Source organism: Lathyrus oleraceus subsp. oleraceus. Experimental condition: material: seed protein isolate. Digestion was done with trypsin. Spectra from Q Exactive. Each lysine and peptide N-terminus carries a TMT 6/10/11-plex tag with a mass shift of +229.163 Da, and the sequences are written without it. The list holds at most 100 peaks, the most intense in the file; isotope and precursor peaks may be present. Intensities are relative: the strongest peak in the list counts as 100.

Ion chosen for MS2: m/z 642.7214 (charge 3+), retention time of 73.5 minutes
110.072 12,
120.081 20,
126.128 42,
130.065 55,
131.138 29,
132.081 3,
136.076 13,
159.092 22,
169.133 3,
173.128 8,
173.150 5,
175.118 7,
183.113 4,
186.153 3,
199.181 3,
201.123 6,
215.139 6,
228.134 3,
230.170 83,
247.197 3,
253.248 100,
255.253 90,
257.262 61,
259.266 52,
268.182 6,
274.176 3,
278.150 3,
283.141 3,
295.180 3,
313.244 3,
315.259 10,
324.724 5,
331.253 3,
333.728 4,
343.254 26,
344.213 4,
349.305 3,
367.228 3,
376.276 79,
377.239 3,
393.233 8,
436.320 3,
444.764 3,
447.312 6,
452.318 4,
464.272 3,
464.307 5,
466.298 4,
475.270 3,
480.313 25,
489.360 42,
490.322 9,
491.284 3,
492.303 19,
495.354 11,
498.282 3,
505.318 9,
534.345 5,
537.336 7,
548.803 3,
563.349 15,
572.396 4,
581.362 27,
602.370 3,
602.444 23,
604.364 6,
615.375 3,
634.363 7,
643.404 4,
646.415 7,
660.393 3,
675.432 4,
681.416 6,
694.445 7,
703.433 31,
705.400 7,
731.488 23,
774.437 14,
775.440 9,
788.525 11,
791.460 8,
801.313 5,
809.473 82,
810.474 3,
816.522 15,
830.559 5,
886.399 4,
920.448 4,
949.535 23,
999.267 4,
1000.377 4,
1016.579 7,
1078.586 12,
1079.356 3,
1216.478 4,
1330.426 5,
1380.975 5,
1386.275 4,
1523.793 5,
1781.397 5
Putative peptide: IHTIDWTVELLK 99%
Molecular formula: C85[13C]8H150N18[15N]2O23 | Calculated mass: 1925.1392 Da | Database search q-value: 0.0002 | Precursor neutral mass: 1925.142 Da | Residues the ladder does not order: none
Peak annotations:
  376.28 y1
  489.36 y2
  602.44 y3
  731.49 y4
  830.56 y5
  343.25 b1
  480.31 b2
  581.36 b3
  694.45 b4
  809.47 b5
  498.28 b6++
  548.80 b7++
  563.35 b3-H2O
  791.46 b5-H2O
  1078.59 b7-H2O
  315.26 a1
  452.32 a2
  110.07 immonium H
  159.09 immonium W
  230.17 intact tag
  126.13 tag reporter
  131.14 tag reporter
  810.47 b5 13C